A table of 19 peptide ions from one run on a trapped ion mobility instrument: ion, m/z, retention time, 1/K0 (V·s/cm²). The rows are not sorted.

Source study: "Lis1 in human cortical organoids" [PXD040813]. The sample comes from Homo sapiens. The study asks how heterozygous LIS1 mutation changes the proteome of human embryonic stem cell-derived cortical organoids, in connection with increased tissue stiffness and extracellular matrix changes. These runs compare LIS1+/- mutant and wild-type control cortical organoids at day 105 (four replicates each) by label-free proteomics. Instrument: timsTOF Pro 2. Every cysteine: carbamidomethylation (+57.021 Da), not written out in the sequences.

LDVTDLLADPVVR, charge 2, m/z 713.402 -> 1/K0 0.944, RT 76.1 min
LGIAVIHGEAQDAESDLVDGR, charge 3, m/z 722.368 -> 1/K0 0.875, RT 55.4 min
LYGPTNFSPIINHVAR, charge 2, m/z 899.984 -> 1/K0 1.093, RT 55.4 min
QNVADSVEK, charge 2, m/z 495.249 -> 1/K0 0.839, RT 9.5 min
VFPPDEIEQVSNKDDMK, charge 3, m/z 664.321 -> 1/K0 0.877, RT 45.7 min
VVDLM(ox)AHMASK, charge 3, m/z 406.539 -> 1/K0 0.721, RT 20.2 min
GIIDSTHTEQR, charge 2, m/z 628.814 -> 1/K0 0.934, RT 12.3 min
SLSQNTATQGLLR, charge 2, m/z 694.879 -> 1/K0 0.937, RT 35.1 min
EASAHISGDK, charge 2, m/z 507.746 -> 1/K0 0.791, RT 0.9 min
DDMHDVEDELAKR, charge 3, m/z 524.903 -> 1/K0 0.762, RT 36.5 min
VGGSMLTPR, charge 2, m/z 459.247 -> 1/K0 0.779, RT 20.4 min
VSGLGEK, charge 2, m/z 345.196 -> 1/K0 0.664, RT 5.4 min
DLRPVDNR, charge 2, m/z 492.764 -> 1/K0 0.806, RT 9.2 min
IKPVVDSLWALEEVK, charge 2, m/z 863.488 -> 1/K0 1.067, RT 68.7 min
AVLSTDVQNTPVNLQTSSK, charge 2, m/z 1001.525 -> 1/K0 1.118, RT 47.0 min
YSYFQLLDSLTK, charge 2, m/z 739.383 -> 1/K0 0.957, RT 81.6 min
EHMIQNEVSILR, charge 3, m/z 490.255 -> 1/K0 0.759, RT 42.5 min
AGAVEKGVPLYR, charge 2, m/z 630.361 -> 1/K0 0.919, RT 23.0 min
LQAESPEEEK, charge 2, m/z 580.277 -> 1/K0 0.862, RT 10.7 min